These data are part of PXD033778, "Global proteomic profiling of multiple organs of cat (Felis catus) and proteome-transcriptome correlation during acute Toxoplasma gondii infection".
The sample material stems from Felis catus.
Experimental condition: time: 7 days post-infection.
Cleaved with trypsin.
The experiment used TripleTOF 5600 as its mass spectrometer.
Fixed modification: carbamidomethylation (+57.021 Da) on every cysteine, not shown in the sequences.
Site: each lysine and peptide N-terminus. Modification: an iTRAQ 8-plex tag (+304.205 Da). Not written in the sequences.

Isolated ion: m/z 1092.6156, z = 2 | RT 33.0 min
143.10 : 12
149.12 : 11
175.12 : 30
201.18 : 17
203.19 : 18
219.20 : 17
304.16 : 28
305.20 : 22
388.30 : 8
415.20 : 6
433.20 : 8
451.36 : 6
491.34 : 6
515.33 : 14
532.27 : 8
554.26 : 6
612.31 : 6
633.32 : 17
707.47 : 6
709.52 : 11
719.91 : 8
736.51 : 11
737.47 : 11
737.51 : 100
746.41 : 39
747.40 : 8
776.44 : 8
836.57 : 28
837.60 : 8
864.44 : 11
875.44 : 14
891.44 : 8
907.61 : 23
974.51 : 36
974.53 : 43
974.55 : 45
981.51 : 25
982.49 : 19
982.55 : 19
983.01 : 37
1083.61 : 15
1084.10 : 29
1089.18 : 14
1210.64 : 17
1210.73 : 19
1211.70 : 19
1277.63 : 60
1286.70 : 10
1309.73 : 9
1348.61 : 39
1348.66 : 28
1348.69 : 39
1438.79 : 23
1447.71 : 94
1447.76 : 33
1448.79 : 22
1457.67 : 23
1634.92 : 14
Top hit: KVAGMDVELTVEER, probability 99%
Precursor error: +3.9 ppm
Protein: 14-3-3 domain-containing protein (YWHAE, A0ABI8AMS9)
Position in protein: 29-42
Measured neutral mass: 2183.217 Da
Order not fixed by the main ion series: G4-D6
Matched peaks: 737.51 -> b1, 1447.71 -> y13, 746.41 -> y6, 974.51 -> y8, 175.12 -> y1, 1084.10 -> parent-NH3^2, 304.16 -> y2, 836.57 -> b2, 1348.66 -> y12, 1438.79 -> b8, 907.61 -> b3, 633.32 -> y5, 1083.61 -> parent-H2O^2, 875.44 -> y7, 1634.92 -> b10-H2O, 709.52 -> a1, 433.20 -> y3, 532.27 -> y4, 719.91 -> b8^2, 415.20 -> y3-H2O